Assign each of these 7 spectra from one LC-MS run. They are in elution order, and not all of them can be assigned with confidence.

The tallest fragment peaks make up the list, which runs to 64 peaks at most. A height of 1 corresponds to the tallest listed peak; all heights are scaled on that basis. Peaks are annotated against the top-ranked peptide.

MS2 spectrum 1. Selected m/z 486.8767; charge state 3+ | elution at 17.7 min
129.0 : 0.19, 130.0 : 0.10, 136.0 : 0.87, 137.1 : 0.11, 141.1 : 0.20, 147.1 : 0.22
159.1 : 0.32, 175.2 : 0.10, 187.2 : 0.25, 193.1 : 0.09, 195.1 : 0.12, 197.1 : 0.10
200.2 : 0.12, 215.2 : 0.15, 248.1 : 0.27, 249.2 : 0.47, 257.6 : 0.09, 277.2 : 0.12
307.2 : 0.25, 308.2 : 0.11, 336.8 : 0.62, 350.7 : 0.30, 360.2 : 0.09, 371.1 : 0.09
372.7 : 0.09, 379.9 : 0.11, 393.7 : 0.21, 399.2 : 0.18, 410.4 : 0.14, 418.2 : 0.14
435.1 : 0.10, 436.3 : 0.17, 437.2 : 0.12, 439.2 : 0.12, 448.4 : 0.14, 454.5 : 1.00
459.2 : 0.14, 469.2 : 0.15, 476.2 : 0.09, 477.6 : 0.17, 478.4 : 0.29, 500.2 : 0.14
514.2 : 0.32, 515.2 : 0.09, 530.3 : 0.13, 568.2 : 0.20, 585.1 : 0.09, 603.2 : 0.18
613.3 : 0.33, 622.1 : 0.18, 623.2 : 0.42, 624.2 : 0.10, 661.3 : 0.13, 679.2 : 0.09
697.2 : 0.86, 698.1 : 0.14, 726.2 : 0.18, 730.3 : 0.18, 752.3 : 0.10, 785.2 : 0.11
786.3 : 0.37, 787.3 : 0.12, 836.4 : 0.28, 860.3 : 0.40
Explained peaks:
y1 +R 175.2
y3 +HS 399.2
y4 +D 514.2
y5 +F 661.3
y6++ +P 379.9
b3 +YRD 435.1
b6-H3PO4++ 350.7
precursor-H3PO4+++ 454.5
Y immonium 136.0
y4 isotope 515.2
Best match: YRDVS(ph)PFDHSR - 0.98
Monoisotopic mass: 1457.6089 Da; Intensity explained: 23%; Species: Homo sapiens; Stretches of unproven order: Y1-D3, V4-S5, H9-S10

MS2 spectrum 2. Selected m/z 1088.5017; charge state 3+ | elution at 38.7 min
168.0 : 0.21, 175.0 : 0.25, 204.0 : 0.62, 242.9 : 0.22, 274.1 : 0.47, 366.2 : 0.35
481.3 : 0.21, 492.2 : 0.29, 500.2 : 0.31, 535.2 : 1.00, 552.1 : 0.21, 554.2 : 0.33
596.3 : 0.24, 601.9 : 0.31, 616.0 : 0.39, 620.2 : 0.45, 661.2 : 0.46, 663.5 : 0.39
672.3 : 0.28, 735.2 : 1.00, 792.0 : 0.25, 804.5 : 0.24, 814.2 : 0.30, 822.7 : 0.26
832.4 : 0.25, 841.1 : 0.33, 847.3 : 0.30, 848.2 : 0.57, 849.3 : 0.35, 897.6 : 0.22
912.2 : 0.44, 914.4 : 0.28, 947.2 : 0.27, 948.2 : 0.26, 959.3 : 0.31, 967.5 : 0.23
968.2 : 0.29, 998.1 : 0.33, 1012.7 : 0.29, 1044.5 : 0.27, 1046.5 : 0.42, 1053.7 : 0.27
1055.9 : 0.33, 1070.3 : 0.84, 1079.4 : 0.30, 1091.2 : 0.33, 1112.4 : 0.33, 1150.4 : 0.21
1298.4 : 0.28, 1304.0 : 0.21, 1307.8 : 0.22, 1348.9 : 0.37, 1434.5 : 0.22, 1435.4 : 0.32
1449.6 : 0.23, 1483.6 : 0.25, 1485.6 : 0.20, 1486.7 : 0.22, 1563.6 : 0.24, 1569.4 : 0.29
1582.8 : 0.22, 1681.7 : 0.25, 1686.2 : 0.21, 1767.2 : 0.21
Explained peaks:
y8 912.2
y10 +TV 1112.4
y13 +NEQ 1483.6
y14 +V 1582.8
y14++ 792.0
y15 +V 1681.7
b3++ +HPV 168.0
b6 +TGQ 620.2
b8 +PS 804.5
b12++ 661.2
b13 +I 1434.5
b17++ 947.2
b9-H2O 914.4
y4 or b5 492.2
b27-NH3++ or b27-H2O++ 1485.6
y28++ or b14-H2O 1563.6
Best match: HPVTGQPSQDNC(cam)IFVVNEQTVATM(ox)TSEEK picked at isotope +1 - 0.85; else HPVTGQPSQDN(deam)C(cam)IFVVNEQTVATM(ox)TSEEK - 0.10
A deamidated peptide is hard to tell from a heavier isotope of the unmodified one.
Monoisotopic mass: 3261.4918 Da; Intensity explained: 22%; Species: Homo sapiens; Stretches of unproven order: H1-V3, T4-Q6, P7-S8, Q9-C12, E18-Q19, T20-V21, A22-K29

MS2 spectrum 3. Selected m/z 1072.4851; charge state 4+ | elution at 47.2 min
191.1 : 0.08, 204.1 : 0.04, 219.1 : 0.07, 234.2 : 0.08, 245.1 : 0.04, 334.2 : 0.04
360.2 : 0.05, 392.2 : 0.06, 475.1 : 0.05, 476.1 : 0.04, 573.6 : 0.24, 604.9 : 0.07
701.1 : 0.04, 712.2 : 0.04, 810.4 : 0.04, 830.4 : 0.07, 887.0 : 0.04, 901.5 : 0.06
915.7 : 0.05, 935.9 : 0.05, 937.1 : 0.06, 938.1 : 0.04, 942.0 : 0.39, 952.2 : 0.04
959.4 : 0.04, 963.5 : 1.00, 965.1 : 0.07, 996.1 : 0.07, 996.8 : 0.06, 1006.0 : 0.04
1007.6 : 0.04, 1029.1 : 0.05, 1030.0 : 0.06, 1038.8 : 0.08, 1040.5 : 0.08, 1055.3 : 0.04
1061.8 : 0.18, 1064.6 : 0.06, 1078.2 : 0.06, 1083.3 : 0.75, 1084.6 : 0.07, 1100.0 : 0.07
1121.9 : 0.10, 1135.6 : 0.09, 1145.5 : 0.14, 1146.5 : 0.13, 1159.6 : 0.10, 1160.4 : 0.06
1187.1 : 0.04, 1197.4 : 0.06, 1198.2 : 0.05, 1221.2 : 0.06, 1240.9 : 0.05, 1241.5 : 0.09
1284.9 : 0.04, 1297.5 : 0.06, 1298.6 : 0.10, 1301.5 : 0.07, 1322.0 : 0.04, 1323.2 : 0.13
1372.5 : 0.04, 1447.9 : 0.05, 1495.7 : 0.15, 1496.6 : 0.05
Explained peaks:
y2 +SK 234.2
y4 +SA 392.2
y8 830.4
y9 +A 901.5
y11 +PM(ox) 1145.5
y11++ 573.6
y27++ 1447.9
b2 +AF 219.1
b3 +D 334.2
b8 937.1
b10 +PY 1197.4
b17++ 996.1
b21++ 1187.1
a2 191.1
b20-H2O++ or b20-NH3++ 1121.9
b8 isotope 938.1
b10 isotope 1198.2
Best match: AFDEDEDDPYVPM(cam)RPGVATPLVSSSDYMPM(ox)APQNVSASK - 0.25; else something else - 0.75

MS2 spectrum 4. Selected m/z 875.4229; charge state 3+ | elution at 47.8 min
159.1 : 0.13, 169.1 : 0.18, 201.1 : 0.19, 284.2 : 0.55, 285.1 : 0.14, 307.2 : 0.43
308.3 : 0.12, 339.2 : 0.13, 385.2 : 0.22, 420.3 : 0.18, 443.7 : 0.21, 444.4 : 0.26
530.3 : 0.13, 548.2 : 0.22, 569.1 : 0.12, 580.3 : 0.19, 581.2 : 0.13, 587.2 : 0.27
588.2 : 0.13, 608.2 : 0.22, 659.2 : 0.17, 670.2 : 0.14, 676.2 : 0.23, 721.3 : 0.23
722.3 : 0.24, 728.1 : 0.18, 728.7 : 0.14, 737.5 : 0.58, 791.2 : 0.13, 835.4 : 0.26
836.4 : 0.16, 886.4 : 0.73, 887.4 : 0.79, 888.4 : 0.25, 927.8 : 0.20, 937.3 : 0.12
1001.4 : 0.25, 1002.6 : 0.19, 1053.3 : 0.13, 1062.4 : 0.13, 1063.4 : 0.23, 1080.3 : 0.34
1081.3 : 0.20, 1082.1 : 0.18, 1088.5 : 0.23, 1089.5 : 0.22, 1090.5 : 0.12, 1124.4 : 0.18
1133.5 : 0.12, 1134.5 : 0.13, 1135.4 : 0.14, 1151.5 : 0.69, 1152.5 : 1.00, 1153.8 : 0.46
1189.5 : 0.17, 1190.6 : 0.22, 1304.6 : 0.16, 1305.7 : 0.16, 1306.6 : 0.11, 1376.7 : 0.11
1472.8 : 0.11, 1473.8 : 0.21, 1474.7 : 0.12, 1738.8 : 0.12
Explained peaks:
y2 +C(cam)K 307.2
y3 +I 420.3
y4 +Q 548.2
y5 +Q 676.2
y7 +PL 886.4
y7++ 443.7
y8 +D 1001.4
y9 +S 1088.5
y10 +T 1189.5
y11 +D 1304.6
b5 608.2
b6 +L 721.3
b8 +N(deam)T 937.3
b11 +SGA 1152.5
b17 1738.8
y4-H2O 530.3
y5-NH3 659.2
y16-H2O++ 835.4
b10-H2O 1063.4
b11-H2O 1134.5
b11-NH3 1135.4
a2 201.1
y8 isotope 1002.6
y11 isotope 1305.7
Best match: DIIEHLN(deam)TSGAPADTSDPLQQIC(cam)K - 0.60; else DIIEHLNTSGAPADTSDPLQ(deam)QIC(cam)K - 0.15; else something else - 0.25
Localization is not certain.

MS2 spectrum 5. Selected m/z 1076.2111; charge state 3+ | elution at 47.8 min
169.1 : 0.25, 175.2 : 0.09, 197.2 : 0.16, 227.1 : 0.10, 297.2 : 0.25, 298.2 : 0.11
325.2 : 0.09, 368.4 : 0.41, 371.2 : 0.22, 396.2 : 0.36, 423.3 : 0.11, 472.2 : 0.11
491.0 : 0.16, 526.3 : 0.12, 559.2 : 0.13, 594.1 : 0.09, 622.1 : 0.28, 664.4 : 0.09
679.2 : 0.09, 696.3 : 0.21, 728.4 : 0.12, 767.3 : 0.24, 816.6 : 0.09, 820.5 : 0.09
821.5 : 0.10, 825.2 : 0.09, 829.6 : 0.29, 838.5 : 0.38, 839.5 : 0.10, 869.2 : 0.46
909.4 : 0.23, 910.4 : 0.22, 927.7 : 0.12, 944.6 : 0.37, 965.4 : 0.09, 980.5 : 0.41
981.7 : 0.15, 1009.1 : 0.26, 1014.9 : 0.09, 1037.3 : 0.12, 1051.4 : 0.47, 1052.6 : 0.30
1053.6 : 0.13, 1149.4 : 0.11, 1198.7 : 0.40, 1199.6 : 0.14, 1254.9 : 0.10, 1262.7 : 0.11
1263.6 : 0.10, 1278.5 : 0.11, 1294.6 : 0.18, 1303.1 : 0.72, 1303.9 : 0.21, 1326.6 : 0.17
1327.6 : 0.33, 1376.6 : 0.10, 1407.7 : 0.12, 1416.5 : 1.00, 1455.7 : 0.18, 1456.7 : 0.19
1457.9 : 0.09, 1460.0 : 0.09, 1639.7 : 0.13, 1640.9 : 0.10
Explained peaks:
y1 +R 175.2
y3 +PV 371.2
y4 +T 472.2
y5 +S 559.2
y6 +H 696.3
y7 +A 767.3
y8 +A 838.5
y9 +A 909.4
y10 +A 980.5
y10++ 491.0
y11 +A 1051.4
y11++ 526.3
y12 +F 1198.7
y13 +Q 1326.6
y14 +E 1455.7
y14++ 728.4
y16 +AL 1639.7
y16++ 820.5
y23++ 1254.9
y24++ +P 1303.1
y24+++ 869.2
y26++ +PE 1416.5
b4 297.2
b5 +V 396.2
b7 +PE 622.1
b19++ 1014.9
y27-H2O++ 1456.7
b10 or y26+++ 944.6
y8 isotope 839.5
y11 isotope 1052.6
y12 isotope 1199.6
y16 isotope 1640.9
Best match: AGAPVPEPPKEEQ(deam)QQALEQFAAAAAHSTPVR - 0.30; else AGAPVPEPPKEEQQ(deam)QALEQFAAAAAHSTPVR - 0.25; else AGAPVPEPPKEEQQQ(deam)ALEQFAAAAAHSTPVR - 0.20; else AGAPVPEPPKEEQQQALEQ(deam)FAAAAAHSTPVR - 0.10
Localization is not certain.
Species: Homo sapiens

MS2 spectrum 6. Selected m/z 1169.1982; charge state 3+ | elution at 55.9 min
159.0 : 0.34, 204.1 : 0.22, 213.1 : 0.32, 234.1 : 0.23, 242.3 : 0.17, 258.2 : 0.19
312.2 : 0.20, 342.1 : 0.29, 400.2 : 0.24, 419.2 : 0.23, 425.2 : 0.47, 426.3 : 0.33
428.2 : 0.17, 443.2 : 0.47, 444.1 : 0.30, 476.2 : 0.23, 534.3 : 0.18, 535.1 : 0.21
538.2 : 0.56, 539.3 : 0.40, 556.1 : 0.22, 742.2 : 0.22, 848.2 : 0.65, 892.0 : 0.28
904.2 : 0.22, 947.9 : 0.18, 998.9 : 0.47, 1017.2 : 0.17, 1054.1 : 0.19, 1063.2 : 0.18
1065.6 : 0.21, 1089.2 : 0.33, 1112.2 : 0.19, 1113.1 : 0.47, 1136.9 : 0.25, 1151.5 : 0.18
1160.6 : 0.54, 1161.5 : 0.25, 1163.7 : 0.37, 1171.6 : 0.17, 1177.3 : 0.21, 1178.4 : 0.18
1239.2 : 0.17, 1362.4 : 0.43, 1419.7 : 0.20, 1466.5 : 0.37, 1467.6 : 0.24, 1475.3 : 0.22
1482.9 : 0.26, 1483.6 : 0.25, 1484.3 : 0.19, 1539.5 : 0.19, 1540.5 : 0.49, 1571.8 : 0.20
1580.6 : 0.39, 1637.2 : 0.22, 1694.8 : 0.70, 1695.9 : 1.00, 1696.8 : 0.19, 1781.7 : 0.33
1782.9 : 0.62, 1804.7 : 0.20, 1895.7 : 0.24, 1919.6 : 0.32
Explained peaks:
y2 +SK 234.1
y4 +EL 476.2
y18++ 1065.6
y25++ 1482.9
y26++ +L 1539.5
b3 +VAA 242.3
b4 +W 428.2
y10-NH3 1160.6
a4 400.2
W immonium 159.0
y10-NH3 isotope 1161.5
Best match: VAAWLQDSEEMDRC(cam)AEDLAHC(cam)QSNLVELSK picked at isotope +1 - 0.50; else something else - 0.50

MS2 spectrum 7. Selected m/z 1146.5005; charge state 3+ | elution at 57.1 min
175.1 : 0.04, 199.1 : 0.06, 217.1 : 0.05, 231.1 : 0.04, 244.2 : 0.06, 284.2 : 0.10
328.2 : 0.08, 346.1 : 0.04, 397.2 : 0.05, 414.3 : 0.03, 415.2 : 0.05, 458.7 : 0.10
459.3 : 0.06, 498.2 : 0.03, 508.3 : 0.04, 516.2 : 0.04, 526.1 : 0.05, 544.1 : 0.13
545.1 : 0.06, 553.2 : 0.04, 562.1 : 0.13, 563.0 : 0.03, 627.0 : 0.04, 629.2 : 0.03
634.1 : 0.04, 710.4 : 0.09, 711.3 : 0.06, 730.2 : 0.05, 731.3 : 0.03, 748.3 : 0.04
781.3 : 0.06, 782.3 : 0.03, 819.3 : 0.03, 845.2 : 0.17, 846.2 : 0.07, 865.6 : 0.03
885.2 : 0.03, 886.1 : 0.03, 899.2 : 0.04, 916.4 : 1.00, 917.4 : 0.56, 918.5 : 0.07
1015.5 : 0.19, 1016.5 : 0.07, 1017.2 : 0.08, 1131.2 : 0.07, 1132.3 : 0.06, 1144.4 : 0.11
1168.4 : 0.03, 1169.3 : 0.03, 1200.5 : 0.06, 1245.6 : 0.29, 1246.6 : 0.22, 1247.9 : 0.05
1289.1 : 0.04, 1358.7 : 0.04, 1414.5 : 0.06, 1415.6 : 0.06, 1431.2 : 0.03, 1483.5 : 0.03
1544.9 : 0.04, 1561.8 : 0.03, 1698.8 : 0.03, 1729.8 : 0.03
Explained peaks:
y1 +R 175.1
y6 748.3
y7 +A 819.3
y8 +P 916.4
y8++ 458.7
y9 +V 1015.5
y9++ 508.3
y10 +E 1144.4
y11 +T 1245.6
y12 +I 1358.7
b3 +ESE 346.1
b5 +SE 562.1
b7 +PA 730.2
b8 +D 845.2
b5-H2O 544.1
b5-H2O isotope 545.1
b5 isotope 563.0
b8 isotope 846.2
y8 isotope 917.4
y9 isotope 1016.5
y11 isotope 1246.6
Best match: ESESEPADPGDVEEEEM(ox)DSITEVPANC(cam)SVLR picked at isotope +1 - 0.90
Monoisotopic mass: 3435.4454 Da; Intensity explained: 62%; Species: Homo sapiens; Stretches of unproven order: E1-E3, S4-E5, P6-A7, P9-S19, N26-L30

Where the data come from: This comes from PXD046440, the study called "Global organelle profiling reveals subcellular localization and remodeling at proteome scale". The study's record names Homo sapiens and Human coronavirus OC43. Sample details: strain: HEK293; material: cells. Digestion was done with trypsin. Instrument: Orbitrap Fusion Lumos; fragmentation: HCD. MS2 resolution: low (0.5 m/z tolerance).